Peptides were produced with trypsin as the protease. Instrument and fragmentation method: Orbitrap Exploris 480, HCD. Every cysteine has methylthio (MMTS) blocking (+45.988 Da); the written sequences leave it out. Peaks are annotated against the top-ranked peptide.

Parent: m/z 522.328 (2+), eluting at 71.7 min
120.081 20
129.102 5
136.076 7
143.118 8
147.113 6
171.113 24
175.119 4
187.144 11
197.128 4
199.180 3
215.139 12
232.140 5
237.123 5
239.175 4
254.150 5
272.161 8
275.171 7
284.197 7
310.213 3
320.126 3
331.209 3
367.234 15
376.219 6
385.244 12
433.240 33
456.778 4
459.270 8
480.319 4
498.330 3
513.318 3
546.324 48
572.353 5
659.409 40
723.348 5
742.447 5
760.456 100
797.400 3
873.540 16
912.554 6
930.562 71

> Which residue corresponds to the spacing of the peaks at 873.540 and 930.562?
Difference 57.022, in line with glycine (G) (residue mass 57.021).

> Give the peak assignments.
147.11 y1, 275.17 y3, 376.22 y4, 433.24 y5, 546.32 y6, 659.41 y7, 760.46 y8, 873.54 y9, 930.56 y10, 171.11 b2, 284.20 b3, 385.24 b4, 498.33 b5, 129.10 y1-H2O, 742.45 y8-H2O, 912.55 y10-H2O, 456.78 y10-H2O^2+, 367.23 b4-H2O, 480.32 b5-H2O, 143.12 a2, 513.32 parent-H2O^2+, 187.14 IT-CO internal, 197.13 IT-H2O internal, 215.14 IT internal, 254.15 GIT-H2O internal, 272.16 GIT internal

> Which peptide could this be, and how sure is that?
IGITILGTGAK
Probability: 99%
Another precursor seems to contribute: GDFCIQVGR [z=2] - 175.12 y1, 232.14 y2, 320.13 b3, 331.21 y3, 459.27 y4, 572.35 y5